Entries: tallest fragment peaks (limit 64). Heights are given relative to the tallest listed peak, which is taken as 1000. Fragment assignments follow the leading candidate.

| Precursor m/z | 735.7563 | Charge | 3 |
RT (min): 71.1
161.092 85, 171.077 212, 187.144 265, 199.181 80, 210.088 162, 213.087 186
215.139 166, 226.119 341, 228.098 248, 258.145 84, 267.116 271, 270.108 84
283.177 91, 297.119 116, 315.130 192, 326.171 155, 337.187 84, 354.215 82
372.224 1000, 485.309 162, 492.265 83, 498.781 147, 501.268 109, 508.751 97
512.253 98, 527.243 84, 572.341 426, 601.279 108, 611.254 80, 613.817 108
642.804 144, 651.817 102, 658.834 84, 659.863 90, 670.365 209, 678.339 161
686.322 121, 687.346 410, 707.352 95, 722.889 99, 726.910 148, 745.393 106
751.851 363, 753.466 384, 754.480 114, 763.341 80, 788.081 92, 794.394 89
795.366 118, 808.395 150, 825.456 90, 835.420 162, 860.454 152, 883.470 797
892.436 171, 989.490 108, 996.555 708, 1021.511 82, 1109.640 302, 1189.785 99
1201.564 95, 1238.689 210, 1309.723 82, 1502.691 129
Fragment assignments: 753.466 is y7; 1189.785 is y11; 508.751 is b9^2; 613.817 is b11^2; 670.365 is b12^2; 726.910 is b13^2; 354.215 is y3-17
Likeliest peptide: RAREESGMVPLIIPVSVPVR, probability 60%
Neutral mass: 2204.247 Da

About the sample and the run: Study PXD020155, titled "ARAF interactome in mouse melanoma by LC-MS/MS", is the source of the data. The sample was taken from Mus musculus. The study asks which proteins bind ARAF in NRAS-mutated mouse melanoma cells. Endogenous ARAF was immunoprecipitated from ARAF-only cells (BRAF and CRAF double knockout, 5 replicates) and from control cells with shRNA knockdown of ARAF (4 replicates). The immune complexes were compared by label-free quantitative LC-MS/MS. Sample conditions: strain: NRAS-mutated mouse melanoma cells; material: cultured melanoma cells; medium: HAM F-12 with 10% fetal bovine serum; extract: anti-ARAF immunoprecipitation, on-bead tryptic digest. Digestion of the proteins employed trypsin. Acquisition: HCD on Q Exactive HF-X.